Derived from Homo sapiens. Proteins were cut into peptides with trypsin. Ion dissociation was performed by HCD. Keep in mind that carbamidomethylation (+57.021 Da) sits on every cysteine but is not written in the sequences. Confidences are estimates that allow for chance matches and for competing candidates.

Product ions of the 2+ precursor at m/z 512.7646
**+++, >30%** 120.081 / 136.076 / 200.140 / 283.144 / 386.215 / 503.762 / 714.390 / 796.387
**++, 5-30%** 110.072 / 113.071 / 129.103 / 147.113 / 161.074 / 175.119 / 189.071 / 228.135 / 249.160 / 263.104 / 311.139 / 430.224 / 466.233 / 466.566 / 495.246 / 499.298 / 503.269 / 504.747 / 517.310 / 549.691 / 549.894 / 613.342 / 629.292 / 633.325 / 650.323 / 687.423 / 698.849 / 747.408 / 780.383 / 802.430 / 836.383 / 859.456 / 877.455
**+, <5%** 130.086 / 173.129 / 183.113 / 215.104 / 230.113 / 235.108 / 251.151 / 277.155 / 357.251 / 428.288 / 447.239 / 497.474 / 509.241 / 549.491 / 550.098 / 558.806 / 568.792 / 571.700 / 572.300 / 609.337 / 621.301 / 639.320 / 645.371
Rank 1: FYTNLPNR
How sure: 99%
Could also be: none close
PTMs: none; Chemical formula: C47H69N13O13; Theoretical neutral mass: 1023.5138 Da; Error: +0.8 ppm; From protein: VWFA and cache domain-containing protein 1 (CACHD1, Q5VU97); Neutral mass: 1023.515 Da; Order taken from the database: P6-N7
Annotation: 714.390 y6, 283.144 a2, 136.076 Imm-Y, 120.081 Imm-F, 386.215 y3, 503.762 p-H2O^2, 200.140 int(NL-CO), 311.139 b2, 613.342 y5, 499.298 y4, 430.224 y7-H2O^2, 175.119 y1, 228.135 int(NL), 877.455 y7, 621.301 b5-H2O, 639.320 b5